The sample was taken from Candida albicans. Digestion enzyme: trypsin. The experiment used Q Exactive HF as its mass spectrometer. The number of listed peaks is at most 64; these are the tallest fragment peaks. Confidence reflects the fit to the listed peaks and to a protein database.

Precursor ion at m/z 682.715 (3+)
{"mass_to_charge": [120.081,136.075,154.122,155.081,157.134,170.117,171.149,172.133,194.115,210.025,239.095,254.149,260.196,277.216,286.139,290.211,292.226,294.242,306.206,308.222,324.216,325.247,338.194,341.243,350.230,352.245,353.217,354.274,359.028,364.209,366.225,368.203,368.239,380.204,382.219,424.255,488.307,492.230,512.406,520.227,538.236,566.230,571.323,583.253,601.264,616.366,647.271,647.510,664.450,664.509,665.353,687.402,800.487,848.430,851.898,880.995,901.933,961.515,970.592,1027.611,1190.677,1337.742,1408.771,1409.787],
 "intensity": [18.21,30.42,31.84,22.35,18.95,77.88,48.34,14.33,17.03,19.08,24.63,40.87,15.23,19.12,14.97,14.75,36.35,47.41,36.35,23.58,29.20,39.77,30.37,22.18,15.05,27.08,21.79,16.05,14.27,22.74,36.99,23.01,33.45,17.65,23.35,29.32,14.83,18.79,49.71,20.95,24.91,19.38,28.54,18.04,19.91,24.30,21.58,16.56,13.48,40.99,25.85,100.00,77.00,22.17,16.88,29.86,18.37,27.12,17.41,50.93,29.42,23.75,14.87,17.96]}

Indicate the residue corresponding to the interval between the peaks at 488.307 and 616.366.
The observed gap, 128.059, agrees with the residue mass of glutamine (Q), 128.059.

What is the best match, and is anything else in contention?
GDIPGVVAFYGGLIAQEVLK
ID confidence: near certain
Next best: none in contention

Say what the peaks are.
  120.08 F immonium
  136.08 Y immonium
  254.15 internal PGV
  260.20 y2
  286.14 b3
  353.22 internal PGVV
  424.26 internal PGVVA
  488.31 y4
  571.32 internal PGVVAF
  616.37 y5
  687.40 y6
  800.49 y7
  881.00 y17++
  970.59 y9
  1027.61 y10
  1190.68 y11
  1337.74 y12
  1408.77 y13

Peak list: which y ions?
y2, y4, y5, y6, y7, y9, y10, y11, y12, y13 and y17.

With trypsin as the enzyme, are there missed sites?
No, none.